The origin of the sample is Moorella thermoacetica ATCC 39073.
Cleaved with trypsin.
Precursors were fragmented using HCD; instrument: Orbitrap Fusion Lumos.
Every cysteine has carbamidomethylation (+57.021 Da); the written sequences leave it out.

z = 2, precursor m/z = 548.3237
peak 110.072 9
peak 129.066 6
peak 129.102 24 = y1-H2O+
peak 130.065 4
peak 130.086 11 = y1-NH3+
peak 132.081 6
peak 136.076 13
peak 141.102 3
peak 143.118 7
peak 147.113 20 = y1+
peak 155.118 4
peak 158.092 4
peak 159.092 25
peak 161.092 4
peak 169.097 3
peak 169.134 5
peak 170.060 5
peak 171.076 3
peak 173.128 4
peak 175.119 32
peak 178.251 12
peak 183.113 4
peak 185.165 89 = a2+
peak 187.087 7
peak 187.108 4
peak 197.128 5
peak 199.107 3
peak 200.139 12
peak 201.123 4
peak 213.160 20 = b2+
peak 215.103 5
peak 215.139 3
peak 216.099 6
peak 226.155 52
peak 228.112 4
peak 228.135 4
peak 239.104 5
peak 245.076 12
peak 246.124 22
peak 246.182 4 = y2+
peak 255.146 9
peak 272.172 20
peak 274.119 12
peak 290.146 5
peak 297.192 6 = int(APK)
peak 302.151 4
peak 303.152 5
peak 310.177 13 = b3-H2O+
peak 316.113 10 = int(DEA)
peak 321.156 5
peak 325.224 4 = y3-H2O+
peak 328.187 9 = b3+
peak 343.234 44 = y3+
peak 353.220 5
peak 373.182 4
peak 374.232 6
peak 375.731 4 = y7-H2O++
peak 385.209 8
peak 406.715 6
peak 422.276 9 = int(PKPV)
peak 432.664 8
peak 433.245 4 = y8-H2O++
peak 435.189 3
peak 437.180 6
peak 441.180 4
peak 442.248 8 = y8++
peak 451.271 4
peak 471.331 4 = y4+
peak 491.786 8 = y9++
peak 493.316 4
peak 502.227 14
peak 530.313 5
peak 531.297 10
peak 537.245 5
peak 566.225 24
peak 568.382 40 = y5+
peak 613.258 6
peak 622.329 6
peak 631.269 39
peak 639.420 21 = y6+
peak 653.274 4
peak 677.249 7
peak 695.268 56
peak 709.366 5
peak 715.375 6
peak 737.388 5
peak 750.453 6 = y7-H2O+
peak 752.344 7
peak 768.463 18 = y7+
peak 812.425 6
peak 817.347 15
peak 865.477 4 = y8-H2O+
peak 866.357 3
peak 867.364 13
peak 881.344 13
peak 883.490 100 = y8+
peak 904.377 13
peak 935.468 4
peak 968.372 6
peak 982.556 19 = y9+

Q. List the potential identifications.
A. LVDEAPKPVK
Probability correct: 0.99
Other possibilities: none in contention

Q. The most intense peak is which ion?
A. It is y8+ at m/z 883.490: the last 8 residues (DEAPKPVK), charge 1+.

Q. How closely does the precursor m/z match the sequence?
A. The calculated m/z equals 548.3241; accordingly, the error equals -0.7 ppm.